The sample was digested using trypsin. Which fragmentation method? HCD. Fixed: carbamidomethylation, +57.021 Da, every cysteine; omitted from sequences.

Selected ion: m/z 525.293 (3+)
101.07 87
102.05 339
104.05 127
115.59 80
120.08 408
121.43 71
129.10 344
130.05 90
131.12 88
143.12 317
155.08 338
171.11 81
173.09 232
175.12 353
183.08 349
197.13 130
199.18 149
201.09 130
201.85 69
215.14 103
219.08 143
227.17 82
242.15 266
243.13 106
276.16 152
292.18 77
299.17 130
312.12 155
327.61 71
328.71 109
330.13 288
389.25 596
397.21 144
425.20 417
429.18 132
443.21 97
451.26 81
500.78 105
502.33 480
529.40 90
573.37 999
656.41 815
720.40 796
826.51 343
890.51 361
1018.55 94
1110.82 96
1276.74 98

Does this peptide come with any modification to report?
Yes, the peptide bears oxidation on M9.

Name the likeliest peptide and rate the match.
{"EAEIIQGIM[Oxidation]ALLTR": "very strong, 99%"}

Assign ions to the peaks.
101.07 imm. Q; 102.05 a1; 104.05 imm. M; 143.12 internal GI-28; 171.11 internal GI; 173.09 a2; 175.12 y1; 183.08 b2-18; 197.13 internal LT-18; 199.18 internal II-28; 201.09 b2; 215.14 internal LT; 219.08 internal M[Oxidation]A; 227.17 internal II; 242.15 internal IQ; 243.13 internal EI; 276.16 y2; 299.17 internal IQG; 312.12 b3-18; 330.13 b3; 389.25 y3; 425.20 b4-18; 443.21 b4; 500.78 y9-18^2; 502.33 y4; 573.37 y5; 656.41 y6-64; 720.40 y6; 826.51 y8-64; 890.51 y8

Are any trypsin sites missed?
Zero missed sites.

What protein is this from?
Tektin-1 (TEKT1, Q969V4), residues 139 to 152.

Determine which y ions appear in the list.
y1, y2, y3, y4, y5, y6 and y8.